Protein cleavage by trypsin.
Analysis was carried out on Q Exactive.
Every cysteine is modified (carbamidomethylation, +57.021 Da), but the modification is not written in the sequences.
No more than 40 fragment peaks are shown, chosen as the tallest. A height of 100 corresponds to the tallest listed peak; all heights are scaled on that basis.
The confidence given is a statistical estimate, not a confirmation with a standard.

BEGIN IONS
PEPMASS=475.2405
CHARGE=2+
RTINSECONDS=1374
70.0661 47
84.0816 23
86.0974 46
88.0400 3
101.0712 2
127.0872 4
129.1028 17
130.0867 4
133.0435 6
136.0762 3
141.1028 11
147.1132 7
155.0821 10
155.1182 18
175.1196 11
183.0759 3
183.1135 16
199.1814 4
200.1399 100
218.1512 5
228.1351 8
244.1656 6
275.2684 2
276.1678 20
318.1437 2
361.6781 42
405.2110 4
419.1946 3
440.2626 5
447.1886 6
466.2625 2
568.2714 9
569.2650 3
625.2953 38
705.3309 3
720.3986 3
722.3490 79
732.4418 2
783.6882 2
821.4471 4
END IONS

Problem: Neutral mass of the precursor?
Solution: Neutral mass = 2 × (m/z − 1.00728) = 948.466 Da.

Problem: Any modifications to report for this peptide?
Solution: No, nothing to report.

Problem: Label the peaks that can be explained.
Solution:
200.1399 → a_2
722.3490 → y_6
70.0661 → P immonium
86.0974 → L/I immonium
361.6781 → y_6++
625.2953 → y_5
276.1678 → y_2
175.1196 → y_1
155.0821 → int(PG)
568.2714 → y_4
228.1351 → b_2
447.1886 → int(PGYE)
405.2110 → y_3
127.0872 → int(PG-CO)
136.0762 → Y immonium
318.1437 → int(PGY)

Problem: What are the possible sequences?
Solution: NIPGYETR
How sure: confident
Other possibilities: none in contention

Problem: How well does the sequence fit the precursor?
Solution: Computed m/z 475.2405, giving -0.1 ppm error.

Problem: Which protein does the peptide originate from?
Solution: Isocitrate dehydrogenase [NAD] subunit 1, mitochondrial (FUG_LOCUS18700, A0A2H3GY98, Gibberella zeae), residues 142 to 149.

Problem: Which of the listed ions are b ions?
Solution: b2.

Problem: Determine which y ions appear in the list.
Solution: y1, y2, y3, y4, y5 and y6.